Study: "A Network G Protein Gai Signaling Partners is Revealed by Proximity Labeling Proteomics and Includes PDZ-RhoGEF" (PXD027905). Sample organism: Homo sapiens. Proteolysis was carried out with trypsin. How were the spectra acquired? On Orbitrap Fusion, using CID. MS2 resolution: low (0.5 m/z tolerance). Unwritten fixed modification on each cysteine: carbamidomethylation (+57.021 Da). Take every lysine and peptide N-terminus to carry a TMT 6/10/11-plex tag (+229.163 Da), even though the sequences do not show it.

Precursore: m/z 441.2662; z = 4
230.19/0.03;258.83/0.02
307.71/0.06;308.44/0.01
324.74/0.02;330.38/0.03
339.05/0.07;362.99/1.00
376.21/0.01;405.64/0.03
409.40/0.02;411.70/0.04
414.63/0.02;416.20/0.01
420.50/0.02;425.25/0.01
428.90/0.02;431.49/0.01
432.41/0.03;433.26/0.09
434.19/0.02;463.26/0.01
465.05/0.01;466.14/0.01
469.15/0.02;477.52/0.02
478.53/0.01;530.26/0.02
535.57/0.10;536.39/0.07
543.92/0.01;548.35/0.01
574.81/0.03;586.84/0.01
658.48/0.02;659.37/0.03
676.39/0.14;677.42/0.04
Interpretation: RIDKDQDGK
Reliability: 0.99
Other possibilities: none
Mods: only the fixed ones; Elemental formula: C67[13C]12H135N18[15N]3O23; Share of listed intensity explained: 67%; Cleavages seen: 3 of 8; Residues the ladder does not order: R1-D3, K4-D5, Q6-D7, G8-K9
What each peak is: 307.71 (b3(2+)) | 362.99 (b5(3+)) | 433.26 (y2) | 434.19 (y2 13C) | 530.26 (y3-H2O) | 574.81 (y6(2+)) | 659.37 (y4-NH3) | 676.39 (y4) | 677.42 (y4 13C)